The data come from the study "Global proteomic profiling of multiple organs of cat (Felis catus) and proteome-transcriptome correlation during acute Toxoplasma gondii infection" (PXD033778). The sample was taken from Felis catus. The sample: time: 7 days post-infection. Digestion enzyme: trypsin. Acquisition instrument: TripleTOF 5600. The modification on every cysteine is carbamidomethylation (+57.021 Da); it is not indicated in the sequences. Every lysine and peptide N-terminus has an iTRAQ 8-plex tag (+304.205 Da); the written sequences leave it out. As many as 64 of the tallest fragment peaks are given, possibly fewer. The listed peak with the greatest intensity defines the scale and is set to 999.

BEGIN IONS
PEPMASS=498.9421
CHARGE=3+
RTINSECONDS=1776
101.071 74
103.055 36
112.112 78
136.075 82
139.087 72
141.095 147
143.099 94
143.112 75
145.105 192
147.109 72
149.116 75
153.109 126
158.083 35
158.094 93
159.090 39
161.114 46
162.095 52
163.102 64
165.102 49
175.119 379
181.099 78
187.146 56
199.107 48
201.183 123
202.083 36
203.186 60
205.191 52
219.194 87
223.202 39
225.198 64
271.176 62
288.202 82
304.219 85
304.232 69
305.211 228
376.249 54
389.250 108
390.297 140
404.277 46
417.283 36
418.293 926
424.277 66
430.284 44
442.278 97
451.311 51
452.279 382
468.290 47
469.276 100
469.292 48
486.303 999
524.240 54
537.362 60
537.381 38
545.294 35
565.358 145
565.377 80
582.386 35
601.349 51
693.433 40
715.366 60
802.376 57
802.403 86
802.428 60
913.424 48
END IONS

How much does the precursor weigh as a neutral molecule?
In daltons, 1493.804, from (m/z − 1.00728) × 3.

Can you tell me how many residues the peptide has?
Number of residues: 10.

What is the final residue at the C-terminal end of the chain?
R (arginine).

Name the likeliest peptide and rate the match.
LFQSNDPTLR (very strong, 99%)

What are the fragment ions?
175.12: y1
288.20: y2
389.25: y3
486.30: y4
715.37: y6
802.40: y7
418.29: b1
565.36: b2
693.43: b3
158.09: y1-NH3
271.18: y2-NH3
468.29: y4-H2O
469.28: y4-NH3
913.42: y8-NH3
390.30: a1
537.36: a2
199.11: int PT
202.08: int SN
101.07: imm. Q
305.21: whole tag

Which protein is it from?
Coatomer subunit gamma (COPG1, A0ABI7WWC1), residues 76 to 85.

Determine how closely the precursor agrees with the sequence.
-6.7 ppm, based on a calculated m/z of 498.9454.